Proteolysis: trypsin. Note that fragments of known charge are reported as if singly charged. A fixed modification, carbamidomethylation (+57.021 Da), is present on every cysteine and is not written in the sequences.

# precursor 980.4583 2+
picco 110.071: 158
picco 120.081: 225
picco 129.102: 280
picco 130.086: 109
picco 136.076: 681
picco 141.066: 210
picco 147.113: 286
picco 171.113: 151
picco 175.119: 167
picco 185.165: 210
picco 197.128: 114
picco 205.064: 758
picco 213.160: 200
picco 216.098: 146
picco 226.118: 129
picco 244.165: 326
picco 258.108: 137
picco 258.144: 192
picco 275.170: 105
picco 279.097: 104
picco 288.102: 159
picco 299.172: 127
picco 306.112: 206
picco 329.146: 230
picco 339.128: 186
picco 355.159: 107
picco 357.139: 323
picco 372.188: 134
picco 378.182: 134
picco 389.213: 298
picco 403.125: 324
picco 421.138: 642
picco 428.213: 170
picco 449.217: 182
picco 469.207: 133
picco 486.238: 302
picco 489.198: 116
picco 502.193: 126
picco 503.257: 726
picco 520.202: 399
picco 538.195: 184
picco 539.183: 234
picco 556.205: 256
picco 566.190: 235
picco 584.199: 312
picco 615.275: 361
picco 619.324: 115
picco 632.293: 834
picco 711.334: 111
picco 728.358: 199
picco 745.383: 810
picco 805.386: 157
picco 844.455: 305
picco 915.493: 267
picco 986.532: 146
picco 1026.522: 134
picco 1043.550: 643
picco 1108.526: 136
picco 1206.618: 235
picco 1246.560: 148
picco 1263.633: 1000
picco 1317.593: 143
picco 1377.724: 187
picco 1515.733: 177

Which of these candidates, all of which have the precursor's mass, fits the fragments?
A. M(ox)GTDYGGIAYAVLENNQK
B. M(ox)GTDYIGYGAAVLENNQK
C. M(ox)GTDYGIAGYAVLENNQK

M(ox)GTDYIGYGAAVLENNQK, labeled B. The number of matched b and y ions is 12 for A, 16 for B and 13 for C.

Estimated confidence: firm, 99%
Marked peaks:
y1-H2O 129.102
y1-NH3 130.086
immonium Y 136.076
b2-CH4SO 141.066
y1 147.113
internal IG 171.113
internal VL-CO 185.165
b2 205.064
internal VL 213.160
y2-NH3 258.144
y2 275.170
internal DY 279.097
b3-H2O 288.102
internal GAAV 299.172
b3 306.112
b4-CH4SO 357.139
y3-NH3 372.188
y3 389.213
b4-H2O 403.125
b4 421.138
y4-NH3 486.238
y4 503.257
b5-CH4SO 520.202
a5 556.205
b5-H2O 566.190
b5 584.199
y5-NH3 615.275
y5 632.293
y6-NH3 728.358
y6 745.383
y7 844.455
y8 915.493
y9 986.532
y10-NH3 1026.522
y10 1043.550
y11 1206.618
y12 1263.633